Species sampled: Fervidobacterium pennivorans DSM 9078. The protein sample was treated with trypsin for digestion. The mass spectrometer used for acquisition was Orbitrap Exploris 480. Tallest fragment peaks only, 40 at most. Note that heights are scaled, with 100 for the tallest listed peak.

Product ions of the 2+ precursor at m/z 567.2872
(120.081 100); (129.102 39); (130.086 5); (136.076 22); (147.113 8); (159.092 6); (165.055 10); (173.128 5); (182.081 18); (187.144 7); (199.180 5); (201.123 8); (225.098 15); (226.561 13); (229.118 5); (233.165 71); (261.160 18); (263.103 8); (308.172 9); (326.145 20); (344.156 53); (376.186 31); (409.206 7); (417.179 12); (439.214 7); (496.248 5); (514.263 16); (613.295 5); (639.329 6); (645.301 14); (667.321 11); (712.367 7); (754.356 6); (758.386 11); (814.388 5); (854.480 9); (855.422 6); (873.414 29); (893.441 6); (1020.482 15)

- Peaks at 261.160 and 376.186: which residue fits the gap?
  The peaks are 115.026 apart, matching aspartate (D) with residue mass 115.027.

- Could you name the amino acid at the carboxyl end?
  Threonine, symbol T.

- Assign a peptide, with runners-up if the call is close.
  * IFDLMGIHST	firm, 99%

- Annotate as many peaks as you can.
  120.08 (immonium F), 201.12 (internal DL-28), 225.10 (internal HS), 229.12 (internal DL), 233.17 (a2), 261.16 (b2), 263.10 (internal FD), 308.17 (internal GIH), 326.15 (y3-18), 344.16 (y3), 376.19 (b3), 417.18 (internal DLMG), 439.21 (internal MGIH), 496.25 (y5-18), 514.26 (y5), 645.30 (y6), 758.39 (y7), 873.41 (y8), 1020.48 (y9)

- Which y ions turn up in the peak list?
  y3, y5, y6, y7, y8 and y9.

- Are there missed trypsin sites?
  Count: 0.

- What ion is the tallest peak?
  Ion immonium F is the peak at m/z 120.081: the immonium ion of phenylalanine.